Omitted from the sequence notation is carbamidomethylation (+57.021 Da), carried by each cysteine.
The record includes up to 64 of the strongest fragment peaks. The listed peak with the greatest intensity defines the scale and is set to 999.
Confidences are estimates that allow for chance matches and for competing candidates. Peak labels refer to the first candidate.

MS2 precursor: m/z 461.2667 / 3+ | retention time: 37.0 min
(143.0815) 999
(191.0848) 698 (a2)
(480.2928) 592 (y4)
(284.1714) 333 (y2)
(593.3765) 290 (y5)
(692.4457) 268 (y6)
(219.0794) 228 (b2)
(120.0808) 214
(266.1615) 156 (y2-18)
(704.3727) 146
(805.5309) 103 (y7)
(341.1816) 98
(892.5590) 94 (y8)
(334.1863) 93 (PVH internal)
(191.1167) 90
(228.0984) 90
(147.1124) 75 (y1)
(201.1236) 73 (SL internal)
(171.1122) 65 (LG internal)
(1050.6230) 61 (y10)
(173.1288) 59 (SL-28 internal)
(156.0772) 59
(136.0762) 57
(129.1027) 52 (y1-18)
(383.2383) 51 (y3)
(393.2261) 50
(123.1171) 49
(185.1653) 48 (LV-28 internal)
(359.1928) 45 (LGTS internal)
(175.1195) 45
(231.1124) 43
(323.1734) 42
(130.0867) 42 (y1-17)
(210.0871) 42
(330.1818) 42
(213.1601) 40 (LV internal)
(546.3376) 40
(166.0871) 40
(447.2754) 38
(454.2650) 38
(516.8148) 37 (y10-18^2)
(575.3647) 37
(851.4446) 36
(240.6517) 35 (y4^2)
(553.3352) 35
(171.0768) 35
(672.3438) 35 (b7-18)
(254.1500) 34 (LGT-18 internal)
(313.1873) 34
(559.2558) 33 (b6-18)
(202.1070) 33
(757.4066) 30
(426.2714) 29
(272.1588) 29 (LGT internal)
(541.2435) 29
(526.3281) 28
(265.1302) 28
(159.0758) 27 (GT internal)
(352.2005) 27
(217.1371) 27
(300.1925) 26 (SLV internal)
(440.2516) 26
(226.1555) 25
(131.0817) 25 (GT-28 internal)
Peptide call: SMLGTSLVLPVHK
Probability: 99%
Next best: none
PTMs: none | Precursor error: -1.2 ppm | Matched intensity: 58% | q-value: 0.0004 | Protein: UPF0047 protein YjbQ (yjbQ, P0AF49) | Position in protein: 94-106 | Peptide ends: one end was not made by the enzyme | Order not fixed by the main ion series: S1-M2, G4-T5

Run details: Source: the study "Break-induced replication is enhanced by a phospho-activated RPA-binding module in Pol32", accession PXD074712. The study's record names Escherichia coli and Saccharomyces cerevisiae. Conditions of this sample: material: recombinant Trx-Pol32 RBM (aa 248-264) fusion protein expressed in E. coli; treatment: in vitro kinase reaction with TAP-tagged Cdc7. Protein digestion was performed with trypsin. The measurements used Orbitrap Exploris 480 as the mass spectrometer and HCD for fragmentation.